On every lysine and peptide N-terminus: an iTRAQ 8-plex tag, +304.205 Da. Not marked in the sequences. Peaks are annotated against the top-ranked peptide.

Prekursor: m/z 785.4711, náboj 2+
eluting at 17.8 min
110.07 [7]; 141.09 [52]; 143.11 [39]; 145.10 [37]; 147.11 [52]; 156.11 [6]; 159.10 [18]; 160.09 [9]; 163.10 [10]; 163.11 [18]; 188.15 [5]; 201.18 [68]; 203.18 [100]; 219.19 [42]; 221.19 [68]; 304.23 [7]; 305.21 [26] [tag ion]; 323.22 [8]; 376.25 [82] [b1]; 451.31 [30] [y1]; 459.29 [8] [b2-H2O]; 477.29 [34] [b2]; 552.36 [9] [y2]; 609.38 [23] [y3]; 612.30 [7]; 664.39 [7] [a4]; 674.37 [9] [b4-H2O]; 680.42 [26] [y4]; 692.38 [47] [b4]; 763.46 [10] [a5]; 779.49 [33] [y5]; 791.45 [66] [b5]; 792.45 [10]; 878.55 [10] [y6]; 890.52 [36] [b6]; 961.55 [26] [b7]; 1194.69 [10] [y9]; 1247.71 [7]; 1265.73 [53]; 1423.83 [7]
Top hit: ATSQVVAGTK (secure)
Mass error: -4.5 ppm
Share of listed intensity explained: 44%
Bonds covered: 8 of 9
Neutral mass: 1568.928 Da
Order taken from the database: S3-Q4

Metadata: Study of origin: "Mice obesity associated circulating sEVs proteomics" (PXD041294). Sample conditions: organism: Mus musculus; strain: C57BL/6; material: circulating small extracellular vesicles from blood; extract: ultracentrifugation-purified small extracellular vesicles, tryptic peptides; diet: control diet and high fat diet samples mixed (iTRAQ). Protease used: trypsin. MS used: Q Exactive.